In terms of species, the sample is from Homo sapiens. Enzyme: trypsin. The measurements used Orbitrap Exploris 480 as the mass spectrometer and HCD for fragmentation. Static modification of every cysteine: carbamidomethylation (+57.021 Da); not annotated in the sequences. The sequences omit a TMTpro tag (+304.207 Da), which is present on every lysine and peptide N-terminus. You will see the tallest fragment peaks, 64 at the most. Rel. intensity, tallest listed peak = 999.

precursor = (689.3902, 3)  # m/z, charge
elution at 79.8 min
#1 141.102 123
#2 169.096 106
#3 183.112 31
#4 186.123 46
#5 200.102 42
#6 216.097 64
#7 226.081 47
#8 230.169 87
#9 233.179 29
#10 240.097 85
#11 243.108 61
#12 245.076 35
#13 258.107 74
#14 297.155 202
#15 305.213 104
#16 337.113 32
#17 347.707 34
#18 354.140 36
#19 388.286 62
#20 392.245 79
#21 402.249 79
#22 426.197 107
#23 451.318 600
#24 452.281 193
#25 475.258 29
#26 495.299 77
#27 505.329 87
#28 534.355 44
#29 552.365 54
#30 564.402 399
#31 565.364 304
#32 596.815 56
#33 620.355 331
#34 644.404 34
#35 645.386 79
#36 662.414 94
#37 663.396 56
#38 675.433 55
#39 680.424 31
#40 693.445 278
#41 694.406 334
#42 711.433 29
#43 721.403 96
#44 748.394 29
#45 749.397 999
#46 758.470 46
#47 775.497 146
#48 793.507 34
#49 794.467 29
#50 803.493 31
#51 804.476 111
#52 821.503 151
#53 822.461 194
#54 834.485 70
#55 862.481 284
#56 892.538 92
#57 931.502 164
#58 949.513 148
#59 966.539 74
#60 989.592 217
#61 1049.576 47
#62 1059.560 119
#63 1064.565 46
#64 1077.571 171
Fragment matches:
451.318 → y1 +K
564.402 → y2 +L
693.445 → y3 +E
821.503 → y4 +Q
892.538 → y5 +A
989.592 → y6 +P
495.299 → y6++
392.245 → b1 +S
505.329 → b2 +L
620.355 → b3 +D
749.397 → b4 +E
862.481 → b5 +I
949.513 → b6 +S
1077.571 → b7 +Q
675.433 → y3-H2O
803.493 → y4-H2O
804.476 → y4-NH3
402.249 → y4-H2O++
931.502 → b6-H2O
1059.560 → b7-H2O
721.403 → a4
834.485 → a5
1049.576 → a7
141.102 → int PA-CO
169.096 → int PA
200.102 → int AQ
216.097 → int SQ
240.097 → int QE-H2O
245.076 → int DE
258.107 → int QE
297.155 → int QPA
426.197 → int PAQE
305.213 → cleaved tag
Candidates, best first: {"SLDEISQPAQELK": "very high"}
Mods: only the fixed ones
Molecular formula: C78[13C]14H154N18[15N]4O30
Calculated mass: 2065.1552 Da
Error: -3.1 ppm
Matched intensity: 70%
Bonds covered: 12 of 12
Organism: Homo sapiens
Order not fixed by the main ion series: none